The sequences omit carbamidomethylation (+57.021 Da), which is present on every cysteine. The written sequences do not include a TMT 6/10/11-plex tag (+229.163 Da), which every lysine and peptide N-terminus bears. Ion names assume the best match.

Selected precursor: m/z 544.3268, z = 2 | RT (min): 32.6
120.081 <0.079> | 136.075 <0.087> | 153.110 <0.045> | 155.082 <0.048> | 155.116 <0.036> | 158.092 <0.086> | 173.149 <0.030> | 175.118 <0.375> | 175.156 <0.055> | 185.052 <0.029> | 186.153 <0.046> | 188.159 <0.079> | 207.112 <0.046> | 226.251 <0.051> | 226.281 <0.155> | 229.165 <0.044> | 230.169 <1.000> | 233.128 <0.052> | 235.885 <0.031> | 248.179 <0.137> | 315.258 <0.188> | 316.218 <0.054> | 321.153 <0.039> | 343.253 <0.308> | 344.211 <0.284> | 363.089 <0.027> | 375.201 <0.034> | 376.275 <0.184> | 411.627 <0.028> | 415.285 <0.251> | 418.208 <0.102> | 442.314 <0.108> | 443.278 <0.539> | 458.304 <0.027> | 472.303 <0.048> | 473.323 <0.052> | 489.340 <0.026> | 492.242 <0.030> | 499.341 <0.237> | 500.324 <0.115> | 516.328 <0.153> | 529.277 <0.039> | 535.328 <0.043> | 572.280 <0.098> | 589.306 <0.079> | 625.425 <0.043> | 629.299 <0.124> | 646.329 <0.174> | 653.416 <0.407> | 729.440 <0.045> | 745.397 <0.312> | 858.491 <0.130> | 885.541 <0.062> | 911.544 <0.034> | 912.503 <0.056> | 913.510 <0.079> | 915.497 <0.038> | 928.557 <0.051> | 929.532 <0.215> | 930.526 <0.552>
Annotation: 136.075 (immonium Y) | 158.092 (y1-17) | 175.118 (y1) | 230.169 (intact tag) | 315.258 (a1) | 321.153 (y2-17) | 343.253 (b1) | 418.208 (y3-17) | 499.341 (b3) | 572.280 (y5-17) | 589.306 (y5) | 625.425 (a5) | 629.299 (y6-17) | 646.329 (y6) | 653.416 (b5) | 745.397 (y7)
Assignment: IVGPGPYR
Estimated probability: 0.98
Modified residues: only the fixed ones | Precursor mass error: +0.2 ppm | Explained intensity: 46% | Cleavages seen: 5 of 7 | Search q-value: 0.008 | Protein match: DEP domain-containing protein 1B (DEPDC1B, Q8WUY9) | Position in protein: 5-12 | Species: Homo sapiens | Order not fixed by the main ion series: P4-G5, P6-Y7

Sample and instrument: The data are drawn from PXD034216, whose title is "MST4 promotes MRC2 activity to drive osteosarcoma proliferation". This sample is of Homo sapiens origin. Sample details: strain: SaOS-2; material: osteosarcoma cells; tmt mix: MST4 overexpression and empty vector control, three replicates each. The digestion used trypsin. The peptide ions were fragmented by HCD; the mass spectrometer was Orbitrap Fusion.